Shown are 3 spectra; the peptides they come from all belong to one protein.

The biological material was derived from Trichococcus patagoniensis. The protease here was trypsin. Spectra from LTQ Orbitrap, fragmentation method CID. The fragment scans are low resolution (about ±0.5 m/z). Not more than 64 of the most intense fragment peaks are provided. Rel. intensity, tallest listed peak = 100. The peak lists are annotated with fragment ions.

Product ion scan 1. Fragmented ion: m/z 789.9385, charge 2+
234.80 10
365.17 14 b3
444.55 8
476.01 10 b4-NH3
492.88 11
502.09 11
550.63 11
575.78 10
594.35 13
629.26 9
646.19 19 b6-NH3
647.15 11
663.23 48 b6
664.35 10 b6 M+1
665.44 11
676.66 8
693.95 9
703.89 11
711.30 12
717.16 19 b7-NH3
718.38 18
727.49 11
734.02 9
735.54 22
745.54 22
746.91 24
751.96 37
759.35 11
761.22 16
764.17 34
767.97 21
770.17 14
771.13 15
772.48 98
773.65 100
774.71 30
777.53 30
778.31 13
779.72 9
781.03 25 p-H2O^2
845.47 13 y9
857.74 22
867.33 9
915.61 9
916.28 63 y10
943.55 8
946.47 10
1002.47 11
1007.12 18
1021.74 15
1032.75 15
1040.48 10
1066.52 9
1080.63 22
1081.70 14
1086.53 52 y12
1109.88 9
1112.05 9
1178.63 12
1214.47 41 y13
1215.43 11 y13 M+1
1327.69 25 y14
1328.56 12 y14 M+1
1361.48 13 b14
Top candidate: NHLQGIAASDGIAIAK
Assignment confidence: 0.99

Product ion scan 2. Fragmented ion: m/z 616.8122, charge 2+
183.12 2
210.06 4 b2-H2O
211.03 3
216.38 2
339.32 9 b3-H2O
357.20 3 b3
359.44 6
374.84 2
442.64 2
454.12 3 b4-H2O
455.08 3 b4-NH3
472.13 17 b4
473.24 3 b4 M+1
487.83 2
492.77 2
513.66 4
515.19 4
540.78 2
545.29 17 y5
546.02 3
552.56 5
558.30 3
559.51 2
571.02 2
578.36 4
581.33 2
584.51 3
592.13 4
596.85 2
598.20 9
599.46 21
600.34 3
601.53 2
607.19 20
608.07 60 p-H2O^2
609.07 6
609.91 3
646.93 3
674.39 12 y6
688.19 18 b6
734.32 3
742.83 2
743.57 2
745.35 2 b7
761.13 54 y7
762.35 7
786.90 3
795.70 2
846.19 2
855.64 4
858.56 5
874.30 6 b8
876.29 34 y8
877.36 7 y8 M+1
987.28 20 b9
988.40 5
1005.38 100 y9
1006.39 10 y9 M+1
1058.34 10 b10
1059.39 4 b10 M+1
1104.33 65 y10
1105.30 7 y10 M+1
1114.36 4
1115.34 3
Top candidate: KVEDSEGEIAR
Assignment confidence: 0.99

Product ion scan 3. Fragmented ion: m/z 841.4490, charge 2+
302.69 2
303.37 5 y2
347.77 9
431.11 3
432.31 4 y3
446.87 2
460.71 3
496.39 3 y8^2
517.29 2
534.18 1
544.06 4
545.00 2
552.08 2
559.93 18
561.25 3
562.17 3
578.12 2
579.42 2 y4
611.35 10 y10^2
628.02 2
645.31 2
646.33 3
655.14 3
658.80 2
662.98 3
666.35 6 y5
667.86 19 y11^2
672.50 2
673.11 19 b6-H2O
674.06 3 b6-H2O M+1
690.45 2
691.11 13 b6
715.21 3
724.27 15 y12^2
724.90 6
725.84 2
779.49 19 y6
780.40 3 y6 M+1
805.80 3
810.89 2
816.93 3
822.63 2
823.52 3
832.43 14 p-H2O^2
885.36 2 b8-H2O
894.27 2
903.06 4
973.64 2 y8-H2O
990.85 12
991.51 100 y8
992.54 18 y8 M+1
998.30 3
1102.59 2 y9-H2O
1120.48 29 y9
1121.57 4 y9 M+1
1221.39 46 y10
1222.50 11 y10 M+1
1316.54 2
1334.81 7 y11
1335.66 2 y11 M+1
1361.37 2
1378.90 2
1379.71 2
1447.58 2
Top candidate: AYLLTEPDLSFEKR
Assignment confidence: 0.99

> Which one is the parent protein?
Phosphoenolpyruvate-protein phosphotransferase (C8U37_10192, A0A2T5IR09).

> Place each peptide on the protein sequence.
NHLQGIAASDGIAIAK (3-18), AYLLTEPDLSFEKR (19-32), KVEDSEGEIAR (33-43).

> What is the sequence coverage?
Together they cover 41 out of 577 residues (7%).